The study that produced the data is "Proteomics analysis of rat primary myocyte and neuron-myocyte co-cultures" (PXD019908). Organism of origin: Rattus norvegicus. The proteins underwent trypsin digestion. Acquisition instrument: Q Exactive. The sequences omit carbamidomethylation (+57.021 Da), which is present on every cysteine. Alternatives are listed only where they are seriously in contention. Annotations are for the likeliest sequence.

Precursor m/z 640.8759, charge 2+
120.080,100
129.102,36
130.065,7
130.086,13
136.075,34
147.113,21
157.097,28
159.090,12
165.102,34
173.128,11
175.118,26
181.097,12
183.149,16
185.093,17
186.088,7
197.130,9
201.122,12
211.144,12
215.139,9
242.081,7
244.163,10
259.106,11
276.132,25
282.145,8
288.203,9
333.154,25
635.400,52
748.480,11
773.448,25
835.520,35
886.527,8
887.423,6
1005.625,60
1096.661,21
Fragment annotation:
175.118 y1
288.203 y2
635.400 y5
748.480 y6
835.520 y7
1005.625 y9
276.132 b2
333.154 b3
259.106 b2-NH3
173.128 int LS-CO
183.149 int LP-CO
186.088 int QG
201.122 int LS
211.144 int LP
120.080 F immonium
Peptide call: FQGLSLPIHLR
Chance of being right: 99%
Modified residues: none; Formula: C60H97N17O14; Theoretical neutral mass: 1279.7401 Da; Error: -2.2 ppm; Cleavages seen: 7 of 10; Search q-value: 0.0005; Protein's organism: Rattus norvegicus; Measured neutral mass: 1279.737 Da; Order not shown by the fragments: F1-Q2, P7-H9